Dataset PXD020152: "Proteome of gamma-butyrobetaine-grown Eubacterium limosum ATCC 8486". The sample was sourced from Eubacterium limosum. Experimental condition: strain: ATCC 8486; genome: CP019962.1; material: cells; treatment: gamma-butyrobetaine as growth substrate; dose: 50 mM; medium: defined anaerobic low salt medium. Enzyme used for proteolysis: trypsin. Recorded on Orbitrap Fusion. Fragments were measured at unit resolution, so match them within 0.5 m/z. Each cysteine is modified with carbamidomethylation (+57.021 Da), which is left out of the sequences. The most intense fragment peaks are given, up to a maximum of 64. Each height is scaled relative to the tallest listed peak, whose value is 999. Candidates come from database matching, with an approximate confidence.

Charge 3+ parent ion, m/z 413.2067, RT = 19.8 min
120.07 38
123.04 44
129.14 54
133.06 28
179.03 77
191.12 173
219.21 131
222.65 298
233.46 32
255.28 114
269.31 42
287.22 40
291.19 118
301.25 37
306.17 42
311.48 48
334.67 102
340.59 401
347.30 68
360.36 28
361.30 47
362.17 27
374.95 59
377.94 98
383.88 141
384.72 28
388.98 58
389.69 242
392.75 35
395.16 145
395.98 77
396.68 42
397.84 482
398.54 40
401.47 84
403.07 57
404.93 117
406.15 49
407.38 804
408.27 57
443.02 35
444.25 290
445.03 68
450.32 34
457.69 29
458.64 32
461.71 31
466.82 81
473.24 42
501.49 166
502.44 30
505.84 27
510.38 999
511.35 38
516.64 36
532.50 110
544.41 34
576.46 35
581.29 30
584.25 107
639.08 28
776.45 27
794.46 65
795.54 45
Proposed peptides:
1. AFSHTIHPGDR [99%]
Modifications: none | Formula: C54H80N18O16 | Theoretical neutral mass: 1236.6000 Da | Mass error: -1.4 ppm | Bonds covered: 8 of 10 | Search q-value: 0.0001 | Protein match: Deoxyuridine 5'-triphosphate nucleotidohydrolase (dut, A0AAC9QX30) | Protein positions: 101-111 | Taxon: Eubacterium limosum | Precursor neutral mass: 1236.598 Da | Stretches of unproven order: H4-T5, G9-D10
Fragment assignments: 120.07 = F immonium; 191.12 = a2; 219.21 = b2; 291.19 = y5(2+); 306.17 = b3; 340.59 = y9(3+); 347.30 = y3; 397.84 = b7(2+); 407.38 = precursor-H2O(3+); 444.25 = y4; 466.82 = y8(2+); 501.49 = y9-H2O(2+); 510.38 = y9(2+); 532.50 = b10(2+); 544.41 = b5; 581.29 = y5; 584.25 = y10(2+); 794.46 = b7